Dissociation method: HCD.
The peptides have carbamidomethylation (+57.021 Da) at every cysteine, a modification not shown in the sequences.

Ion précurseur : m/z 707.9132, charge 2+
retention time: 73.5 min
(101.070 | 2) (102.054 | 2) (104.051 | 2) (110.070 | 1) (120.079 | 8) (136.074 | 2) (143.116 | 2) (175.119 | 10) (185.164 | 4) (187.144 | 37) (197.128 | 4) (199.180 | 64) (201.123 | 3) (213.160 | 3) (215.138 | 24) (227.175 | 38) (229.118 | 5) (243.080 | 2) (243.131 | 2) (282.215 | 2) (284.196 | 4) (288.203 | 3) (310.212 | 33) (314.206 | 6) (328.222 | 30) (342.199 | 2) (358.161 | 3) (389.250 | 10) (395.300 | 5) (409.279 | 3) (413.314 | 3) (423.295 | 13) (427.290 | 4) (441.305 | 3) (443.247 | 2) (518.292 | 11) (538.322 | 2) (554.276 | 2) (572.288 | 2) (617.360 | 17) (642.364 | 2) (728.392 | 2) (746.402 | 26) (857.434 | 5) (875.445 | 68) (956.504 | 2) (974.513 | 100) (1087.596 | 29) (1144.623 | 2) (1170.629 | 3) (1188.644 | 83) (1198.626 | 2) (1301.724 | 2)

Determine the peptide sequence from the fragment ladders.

In neutral form, the 2+ precursor at m/z 707.9132 has a mass of 1413.812 Da.

Starting from water plus a proton (19.018), the y series reads from the C-terminus:
y1 175.119: +156.101 = R
y2 288.203: +113.084 = L/I
y3 389.250: +101.047 = T
y4 518.292: +129.042 = E
y5 617.360: +99.068 = V
y6 746.402: +129.042 = E
y7 875.445: +129.043 = E
y8 974.513: +99.068 = V
y9 1087.596: +113.083 = L/I
y10 1188.644: +101.048 = T
y11 1301.724: +113.080 = L/I
Spacing between the final y ion and MH+: 113.10 = L/I

We read the b series from the N-terminus, starting from a proton (1.007):
b2 227.175: +226.168 = a gap consistent with L/I + L/I
b3 328.222: +101.047 = T
b4 441.305: +113.083 = L/I

matched_peptide = LITIVEEVETLR; calculated_mass = 1413.808 Da. Telling L from I takes more than these masses.

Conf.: secure, 99%
Fragment matches: 102.054 = E immonium, 175.119 = y1, 185.164 = internal-IV-CO, 187.144 = internal-IT-CO, 197.128 = internal-IT-H2O, 199.180 = a2, 201.123 = internal-VE-CO, 213.160 = internal-IV, 215.138 = internal-IT, 227.175 = b2, 229.118 = internal-VE, 288.203 = y2, 310.212 = b3-H2O, 314.206 = internal-TIV, 328.222 = b3, 342.199 = internal-IVE, 358.161 = internal-VEE, 389.250 = y3, 413.314 = a4, 423.295 = b4-H2O, 427.290 = internal-ITIV, 441.305 = b4, 443.247 = internal-TIVE, 518.292 = y4, 617.360 = y5, 642.364 = y11-H2O(2+), 728.392 = y6-H2O, 746.402 = y6, 857.434 = y7-H2O, 875.445 = y7, 956.504 = y8-H2O, 974.513 = y8, 1087.596 = y9, 1170.629 = y10-H2O, 1188.644 = y10, 1301.724 = y11